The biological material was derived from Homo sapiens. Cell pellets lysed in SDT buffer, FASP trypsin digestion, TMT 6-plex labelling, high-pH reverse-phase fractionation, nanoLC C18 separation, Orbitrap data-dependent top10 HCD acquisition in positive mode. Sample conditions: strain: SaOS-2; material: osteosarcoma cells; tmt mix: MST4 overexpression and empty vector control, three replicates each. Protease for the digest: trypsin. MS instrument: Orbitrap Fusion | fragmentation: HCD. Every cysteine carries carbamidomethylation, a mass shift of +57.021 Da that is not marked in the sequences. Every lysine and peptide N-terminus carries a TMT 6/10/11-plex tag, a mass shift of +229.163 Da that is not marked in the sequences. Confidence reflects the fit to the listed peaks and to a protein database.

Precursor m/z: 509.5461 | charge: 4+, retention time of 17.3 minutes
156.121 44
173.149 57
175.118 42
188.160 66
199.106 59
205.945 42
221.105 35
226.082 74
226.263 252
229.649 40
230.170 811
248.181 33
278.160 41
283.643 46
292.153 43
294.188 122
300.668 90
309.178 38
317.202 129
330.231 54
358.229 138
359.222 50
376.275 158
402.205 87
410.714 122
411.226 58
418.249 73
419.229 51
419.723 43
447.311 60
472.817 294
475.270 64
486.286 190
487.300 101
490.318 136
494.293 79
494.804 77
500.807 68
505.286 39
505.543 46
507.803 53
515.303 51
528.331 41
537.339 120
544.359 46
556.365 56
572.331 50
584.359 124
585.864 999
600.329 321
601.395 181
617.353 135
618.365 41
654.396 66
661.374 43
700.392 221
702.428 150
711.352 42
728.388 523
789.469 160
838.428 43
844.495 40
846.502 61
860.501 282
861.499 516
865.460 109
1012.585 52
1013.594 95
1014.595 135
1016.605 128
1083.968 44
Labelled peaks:
376.275 y1 +K
490.318 y3 +GG
294.188 y4^2 +P
472.817 y5^2 +K
537.339 y6^2 +E
585.864 y7^2 +P
654.396 y8^2 +H
358.229 b1 +Q
486.286 b2 +Q
600.329 b3 +N
728.388 b4 +Q
528.331 y6-H2O^2
330.231 a1
572.331 a3
700.392 a4
505.286 parent-NH3^4
584.359 PEK internal
230.170 whole tag
Putative peptide: QQNQHPEKPGGK
ID confidence: very strong, 99%
Monoisotopic mass: 2034.1579 Da; Mass error: -1.3 ppm; Explained intensity: 49%; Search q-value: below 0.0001